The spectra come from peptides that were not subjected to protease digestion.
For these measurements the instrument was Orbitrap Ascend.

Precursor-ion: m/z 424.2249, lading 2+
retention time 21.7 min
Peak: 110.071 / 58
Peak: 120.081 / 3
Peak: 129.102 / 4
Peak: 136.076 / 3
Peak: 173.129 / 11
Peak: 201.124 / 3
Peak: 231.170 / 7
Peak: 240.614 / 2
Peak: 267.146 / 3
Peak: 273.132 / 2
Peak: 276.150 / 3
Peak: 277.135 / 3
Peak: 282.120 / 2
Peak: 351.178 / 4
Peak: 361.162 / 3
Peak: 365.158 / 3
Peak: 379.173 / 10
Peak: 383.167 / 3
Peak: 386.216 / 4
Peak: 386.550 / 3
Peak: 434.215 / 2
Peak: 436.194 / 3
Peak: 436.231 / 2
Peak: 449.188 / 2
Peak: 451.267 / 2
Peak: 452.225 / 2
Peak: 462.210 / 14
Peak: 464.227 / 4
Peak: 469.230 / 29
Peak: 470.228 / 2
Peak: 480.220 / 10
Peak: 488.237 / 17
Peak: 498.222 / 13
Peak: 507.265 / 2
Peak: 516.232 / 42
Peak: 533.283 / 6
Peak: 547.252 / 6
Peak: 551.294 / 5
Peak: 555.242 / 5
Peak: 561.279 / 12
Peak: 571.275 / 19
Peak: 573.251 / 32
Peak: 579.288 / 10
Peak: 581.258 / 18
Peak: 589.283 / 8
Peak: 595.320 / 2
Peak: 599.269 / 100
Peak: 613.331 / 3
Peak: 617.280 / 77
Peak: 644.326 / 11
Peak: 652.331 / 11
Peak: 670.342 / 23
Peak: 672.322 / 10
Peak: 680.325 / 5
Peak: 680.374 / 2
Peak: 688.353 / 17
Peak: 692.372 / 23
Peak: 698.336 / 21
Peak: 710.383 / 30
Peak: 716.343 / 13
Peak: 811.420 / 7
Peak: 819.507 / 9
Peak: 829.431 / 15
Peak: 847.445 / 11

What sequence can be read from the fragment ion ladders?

The precursor sits at m/z 424.2249 with charge 2+, so the neutral mass is 846.435 Da.

Beginning at water plus a proton (19.018), read the y ions from the C-terminus:
y2 231.170: +212.152 = a gap that could be L/I + V
y ion 613.331: +382.161 = unidentified residues
y ion 710.383: +97.052 = P
Intact peptide (MH+) less the final y ion: 137.06 = H

b series read N-terminus first; origin at a proton (1.007):
b ion 379.173: +378.166 = unidentified residues
b ion 516.232: +137.059 = H
b ion 617.280: +101.048 = T
b ion 716.343: +99.063 = V
Going from the last b ion to the whole peptide (MH+ minus water): 113.09 = L/I

b 379.173 plus y 613.331 differs from the neutral mass plus two protons by 144.05 = a gap that could be G + S

From these steps alone: HP[144.05]HTVL. Any L could be I.

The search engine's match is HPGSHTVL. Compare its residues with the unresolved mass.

GS weighs 144.053, for the gap of 144.05.
The whole peptide comes to 846.435 Da, against 846.435 measured.

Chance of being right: 99%
Fragment ions: b6-18 at 599.269, b6 at 617.280, imm(H) at 110.071, b5 at 516.232, y7 at 710.383, y7-18 at 692.372, b7-18 at 698.336, a7 at 688.353, a5 at 488.237, b5-18 at 498.222, b7 at 716.343, precursor at 847.445, TV-28 internal at 173.129, PGSHT internal at 480.220, PGSHTV internal at 579.288, b4 at 379.173, a6 at 589.283, y2 at 231.170, a4 at 351.178, b4-18 at 361.162, y6 at 613.331, GSHT internal at 383.167, TV internal at 201.124, y6-18 at 595.320, y4-18 at 451.267, GSH internal at 282.120